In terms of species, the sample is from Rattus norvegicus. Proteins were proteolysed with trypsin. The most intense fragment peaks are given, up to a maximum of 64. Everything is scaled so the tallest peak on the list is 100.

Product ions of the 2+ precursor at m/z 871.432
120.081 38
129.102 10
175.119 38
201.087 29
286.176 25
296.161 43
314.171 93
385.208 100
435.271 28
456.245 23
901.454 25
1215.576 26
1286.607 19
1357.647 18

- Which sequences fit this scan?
  (+42.01)-ASLAAANAEFGFDLFR (prob. 99%)

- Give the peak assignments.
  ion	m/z
imm(F)	120.081
y1	175.119
b2	201.087
a3	286.176
b3-H2O	296.161
b3	314.171
b4	385.208
y3	435.271
b5	456.245
y7	901.454
y10	1215.576
y11	1286.607
y12	1357.647

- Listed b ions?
  b2, b3, b4 and b5.

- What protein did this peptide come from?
  Serpin B7 (Serpinb7, A6JSV8), residues 2 to 17.

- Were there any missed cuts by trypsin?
  Zero missed sites.

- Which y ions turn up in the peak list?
  y1, y3, y7, y10, y11 and y12.